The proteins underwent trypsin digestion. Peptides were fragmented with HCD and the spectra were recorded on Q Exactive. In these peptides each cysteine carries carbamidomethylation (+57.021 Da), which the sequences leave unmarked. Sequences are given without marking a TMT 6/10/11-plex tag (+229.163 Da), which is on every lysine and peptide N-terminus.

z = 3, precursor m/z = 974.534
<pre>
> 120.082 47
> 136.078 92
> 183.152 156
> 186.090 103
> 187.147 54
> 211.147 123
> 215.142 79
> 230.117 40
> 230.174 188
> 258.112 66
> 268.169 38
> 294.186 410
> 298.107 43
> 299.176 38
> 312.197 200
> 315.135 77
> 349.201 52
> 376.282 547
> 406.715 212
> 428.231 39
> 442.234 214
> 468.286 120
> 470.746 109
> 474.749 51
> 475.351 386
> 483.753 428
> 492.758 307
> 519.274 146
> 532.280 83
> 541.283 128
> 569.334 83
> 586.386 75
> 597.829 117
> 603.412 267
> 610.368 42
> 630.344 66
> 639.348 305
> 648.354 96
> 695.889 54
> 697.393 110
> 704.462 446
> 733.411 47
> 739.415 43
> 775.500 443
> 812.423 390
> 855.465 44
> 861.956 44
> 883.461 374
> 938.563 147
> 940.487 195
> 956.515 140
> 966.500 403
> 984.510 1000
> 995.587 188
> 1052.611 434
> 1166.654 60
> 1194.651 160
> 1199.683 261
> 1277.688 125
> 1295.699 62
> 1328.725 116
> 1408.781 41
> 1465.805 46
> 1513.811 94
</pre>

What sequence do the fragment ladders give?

The precursor at m/z 974.534 with charge 3+ has a neutral mass of 2920.580 Da.

Starting from water plus a proton (19.018), the y series reads from the C-terminus:
y1 376.282: +357.264 = K(+229.16)
y2 475.351: +99.069 = V
y3 603.412: +128.061 = Q
y4 704.462: +101.050 = T
y5 775.500: +71.038 = A
y6 938.563: +163.063 = Y
y7 995.587: +57.024 = G
y8 1052.611: +57.024 = G
y9 1199.683: +147.072 = F
y10 1328.725: +129.042 = E
y12 1513.811: +185.086 = a mass that would fit A + N, or G + Q
Between the last y ion and the whole peptide (MH+): 1407.78 = a gap that this step does not resolve

b ladder as read from the N-terminus, with a proton (1.007) as the base:
b2 468.286: +467.279 = a mass that would fit H + T, after taking off the terminal +229.16
b3 569.334: +101.048 = T
b4 697.393: +128.059 = Q
b5 812.423: +115.030 = D
b6 883.461: +71.038 = A
b7 984.510: +101.049 = T
b9 1194.651: +210.141 = a mass that would fit L/I + P
b10 1295.699: +101.048 = T
b11 1408.781: +113.082 = L/I
b12 1465.805: +57.024 = G

From b 1465.805, y 1328.725 and the neutral mass: 128.06 = Q

Reading, N- to C-terminus: [467.279]TQDAT[210.141]TLGQEFGGYATQVK (unresolved stretches are given as masses). Each L may be isoleucine.

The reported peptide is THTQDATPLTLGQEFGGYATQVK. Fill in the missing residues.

- (tmt)-TH: calculated 467.270, observed 467.279
- PL: calculated 210.137, observed 210.141
Whole peptide: calculated 2920.534 Da, measured 2920.580.

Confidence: 99%
Ion assignments: [(120.082, "imm F"), (136.078, "imm Y"), (183.152, "int PL-28"), (186.090, "int GQ"), (187.147, "int LT-28"), (211.147, "int PL"), (215.142, "int LT"), (230.117, "int TQ"), (230.174, "cleaved tag"), (258.112, "int QE"), (294.186, "int TPL-18"), (299.176, "int LGQ"), (312.197, "int TPL"), (315.135, "int QDA"), (349.201, "b4(2+)"), (376.282, "y1"), (406.715, "b5(2+)"), (442.234, "b6(2+)"), (468.286, "b2"), (475.351, "y2"), (483.753, "b7-18(2+)"), (492.758, "b7(2+)"), (532.280, "b8-18(2+)"), (541.283, "b8(2+)"), (569.334, "b3"), (586.386, "y3-17"), (597.829, "b9(2+)"), (603.412, "y3"), (610.368, "int PLTLGQ"), (639.348, "b10-18(2+)"), (648.354, "b10(2+)"), (695.889, "b11-18(2+)"), (697.393, "b4"), (704.462, "y4"), (733.411, "b12(2+)"), (775.500, "y5"), (812.423, "b5"), (855.465, "y14-18(2+)"), (861.956, "b14(2+)"), (883.461, "b6"), (938.563, "y6"), (956.515, "a7"), (966.500, "b7-18"), (984.510, "b7"), (995.587, "y7"), (1052.611, "y8"), (1166.654, "a9"), (1194.651, "b9"), (1199.683, "y9"), (1277.688, "b10-18"), (1295.699, "b10"), (1328.725, "y10"), (1408.781, "b11"), (1465.805, "b12"), (1513.811, "y12")]